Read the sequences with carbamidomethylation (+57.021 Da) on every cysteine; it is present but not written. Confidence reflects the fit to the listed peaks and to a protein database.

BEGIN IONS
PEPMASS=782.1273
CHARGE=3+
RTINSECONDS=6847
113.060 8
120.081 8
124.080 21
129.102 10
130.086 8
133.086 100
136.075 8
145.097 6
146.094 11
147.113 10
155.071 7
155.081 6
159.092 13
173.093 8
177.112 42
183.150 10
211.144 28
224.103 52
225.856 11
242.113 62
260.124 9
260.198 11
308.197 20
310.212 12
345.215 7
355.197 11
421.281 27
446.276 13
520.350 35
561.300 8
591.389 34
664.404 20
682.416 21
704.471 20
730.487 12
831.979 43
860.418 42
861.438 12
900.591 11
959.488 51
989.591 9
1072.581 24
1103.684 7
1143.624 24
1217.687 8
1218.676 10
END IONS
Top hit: ATSLPLVPPILVALVNNADWIK
Estimated probability: 99%
Modified residues: none | Theoretical neutral mass: 2343.3566 Da | Bond coverage: 12 of 21 | Source protein: Uncharacterized protein (LOC101251665, A0A3Q7JD55) | Position in protein: 288-309 | Taxon: Solanum lycopersicum | Precursor neutral mass: 2343.360 Da | Residues whose order the peaks leave open: A1-T2, L4-V7, P8-I10, L11-V12, N16-A18
Fragment ions: 242.113 -> b(3)-18, 959.488 -> y(8), 831.979 -> y(15)^2, 860.418 -> y(7), 520.350 -> int PPILV, 591.389 -> int PPILVA, 211.144 -> int LP, 421.281 -> int PPIL, 1143.624 -> y(10), 1072.581 -> y(9), 682.416 -> b(7), 308.197 -> int PPI, 664.404 -> b(7)-18, 159.092 -> imm. W, 446.276 -> y(3), 310.212 -> int PLV, 260.198 -> y(2), 355.197 -> b(4)-18, 147.113 -> y(1), 129.102 -> y(1)-18, 183.150 -> int LP-28, 260.124 -> b(3), 989.591 -> b(10), 130.086 -> y(1)-17, 173.093 -> b(2), 561.300 -> y(4), 155.081 -> b(2)-18, 145.097 -> a(2)

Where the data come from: Source organism: Solanum lycopersicum. Conditions of this sample: strain: Micro-Tom; material: stamens from 10 mm floral buds. Digestion was done with trypsin. Instrument of acquisition: Q Exactive.